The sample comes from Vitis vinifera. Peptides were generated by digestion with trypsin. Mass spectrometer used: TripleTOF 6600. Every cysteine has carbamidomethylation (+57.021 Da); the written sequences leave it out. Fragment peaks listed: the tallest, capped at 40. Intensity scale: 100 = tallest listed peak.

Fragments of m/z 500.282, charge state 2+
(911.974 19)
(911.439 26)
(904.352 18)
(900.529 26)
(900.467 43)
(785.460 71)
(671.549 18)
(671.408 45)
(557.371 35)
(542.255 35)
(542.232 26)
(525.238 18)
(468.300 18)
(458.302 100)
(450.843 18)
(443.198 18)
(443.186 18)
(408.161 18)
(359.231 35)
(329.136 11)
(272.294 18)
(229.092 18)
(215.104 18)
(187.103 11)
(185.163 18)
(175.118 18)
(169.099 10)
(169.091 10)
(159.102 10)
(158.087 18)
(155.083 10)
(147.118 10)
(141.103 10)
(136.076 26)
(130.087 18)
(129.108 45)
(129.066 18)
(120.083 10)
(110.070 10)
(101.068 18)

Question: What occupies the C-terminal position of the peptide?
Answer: That is arginine (R).

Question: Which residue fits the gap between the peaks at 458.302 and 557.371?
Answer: The spacing of 99.069 matches valine (V), whose residue mass is 99.068.

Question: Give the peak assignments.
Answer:
158.087: y1-NH3
175.118: y1
187.103: a2
215.104: b2
229.092: internal-NN
329.136: b3
359.231: y3
443.186: b4
458.302: y4
525.238: b5-NH3
542.255: b5
557.371: y5
671.408: y6
785.460: y7
900.467: y8

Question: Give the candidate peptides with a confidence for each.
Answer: VDNNVVALR - confident

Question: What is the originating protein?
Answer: Agglutinin domain-containing protein (VitviT2T_010058, A0ABY9C6M9), residues 247 to 255 (other genes whose proteins hold it: 2).

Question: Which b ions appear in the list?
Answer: b2, b3, b4 and b5.